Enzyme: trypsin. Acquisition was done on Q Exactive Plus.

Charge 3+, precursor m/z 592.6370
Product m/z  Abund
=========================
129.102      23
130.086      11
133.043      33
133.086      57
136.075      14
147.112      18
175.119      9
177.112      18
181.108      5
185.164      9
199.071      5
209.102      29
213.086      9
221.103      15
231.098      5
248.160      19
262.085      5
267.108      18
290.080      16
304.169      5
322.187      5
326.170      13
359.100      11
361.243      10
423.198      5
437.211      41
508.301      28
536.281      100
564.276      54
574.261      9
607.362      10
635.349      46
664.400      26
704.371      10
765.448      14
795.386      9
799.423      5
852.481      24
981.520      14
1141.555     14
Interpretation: HAIDVVC[Carbamidomethyl]ESTGVFLTK, 99%
Modifications: carbamidomethylation on C7; Formula: C78H126N20O25S; Precursor error: -1.8 ppm; Matched intensity: 60%; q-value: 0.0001; Source protein: Glyceraldehyde-3-phosphate dehydrogenase (PBANKA_1326400, A0A509AQ04); Measured neutral mass: 1774.889 Da; Order not shown by the fragments: H1-A2, G11-F13
Ions assigned:
- 536.28: b5
- 635.35: b6
- 437.21: b4
- 133.04: C(cam) immonium
- 209.10: b2
- 664.40: y6
- 852.48: y8
- 129.10: y1-H2O
- 248.16: y2
- 147.11: y1
- 290.08: int(C[Carbamidomethyl]E)
- 1141.56: y10
- 765.45: y7
- 981.52: y9
- 130.09: y1-NH3
- 361.24: y3
- 795.39: b7
- 181.11: a2
- 322.19: b3
- 262.09: int(C[Carbamidomethyl]E-CO)